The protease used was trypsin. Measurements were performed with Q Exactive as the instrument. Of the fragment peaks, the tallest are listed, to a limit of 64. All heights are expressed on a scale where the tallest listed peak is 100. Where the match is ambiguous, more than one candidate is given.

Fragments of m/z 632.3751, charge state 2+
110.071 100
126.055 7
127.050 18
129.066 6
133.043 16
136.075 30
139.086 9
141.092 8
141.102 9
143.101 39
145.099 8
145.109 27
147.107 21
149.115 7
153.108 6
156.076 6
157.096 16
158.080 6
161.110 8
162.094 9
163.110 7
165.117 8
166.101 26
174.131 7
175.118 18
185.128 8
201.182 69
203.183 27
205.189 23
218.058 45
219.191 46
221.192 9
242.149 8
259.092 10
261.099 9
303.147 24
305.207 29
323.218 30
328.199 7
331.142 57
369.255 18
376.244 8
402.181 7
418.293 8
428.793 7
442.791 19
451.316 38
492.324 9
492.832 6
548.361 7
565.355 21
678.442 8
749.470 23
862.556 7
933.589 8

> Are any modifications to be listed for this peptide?
Yes, report carbamidomethylation on C1 and an iTRAQ 8-plex tag on K9.

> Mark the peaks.
| m/z | ion |
|---|---|
| 451.316 | y1 |
| 565.355 | y2 |
| 678.442 | y3 |
| 749.470 | y4 |
| 862.556 | y5 |
| 933.589 | y6 |
| 218.058 | b2 |
| 331.142 | b3 |
| 402.181 | b4 |
| 133.043 | a1 |
| 303.147 | a3 |
| 242.149 | GLA internal |

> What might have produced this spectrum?
* C[+57.0215]GLALALNK[+304.2054] - 99%

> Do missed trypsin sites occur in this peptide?
Missed sites: 0.

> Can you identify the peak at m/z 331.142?
Ion b3 is the peak at m/z 331.142: the first 3 residues (CGL), charge 1+.

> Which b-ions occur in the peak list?
b2, b3 and b4.

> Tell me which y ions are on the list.
y1, y2, y3, y4, y5 and y6.